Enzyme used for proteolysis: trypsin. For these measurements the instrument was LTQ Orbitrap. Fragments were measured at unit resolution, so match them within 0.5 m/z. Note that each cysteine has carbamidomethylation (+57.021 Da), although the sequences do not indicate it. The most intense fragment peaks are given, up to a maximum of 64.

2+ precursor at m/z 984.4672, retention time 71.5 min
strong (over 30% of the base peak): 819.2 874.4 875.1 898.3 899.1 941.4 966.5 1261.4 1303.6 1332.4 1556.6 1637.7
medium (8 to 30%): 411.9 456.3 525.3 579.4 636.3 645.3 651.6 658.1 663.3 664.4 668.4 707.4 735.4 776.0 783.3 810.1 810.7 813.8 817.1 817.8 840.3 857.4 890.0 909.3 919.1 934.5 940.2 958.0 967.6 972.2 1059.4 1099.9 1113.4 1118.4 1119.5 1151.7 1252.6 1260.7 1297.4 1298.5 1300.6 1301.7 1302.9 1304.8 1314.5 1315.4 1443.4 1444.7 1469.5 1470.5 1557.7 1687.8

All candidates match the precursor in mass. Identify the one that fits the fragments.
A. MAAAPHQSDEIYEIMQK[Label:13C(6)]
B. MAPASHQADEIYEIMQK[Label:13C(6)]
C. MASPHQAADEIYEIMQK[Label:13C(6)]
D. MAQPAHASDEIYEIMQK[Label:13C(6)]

D, MAQPAHASDEIYEIMQK[Label:13C(6)]. Per candidate, the matched b and y ions number 15 for A, 12 for B, 14 for C and 20 for D.

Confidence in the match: 99%
Peak labels: 525.3 -> y4 | 1059.4 -> y8 | 1261.4 -> y10 | 1332.4 -> y11 | 1469.5 -> y12 | 735.4 -> y12^2 | 1637.7 -> y14 | 819.2 -> y14^2 | 919.1 -> y16^2 | 909.3 -> b9 | 1314.5 -> b12 | 1443.4 -> b13 | 1556.6 -> b14 | 1687.8 -> b15 | 874.4 -> y15-18^2 | 1297.4 -> b12-17 | 636.3 -> b6 or y5-18 | 1315.4 -> b12+i | 1470.5 -> y12+i | 1557.7 -> b14+i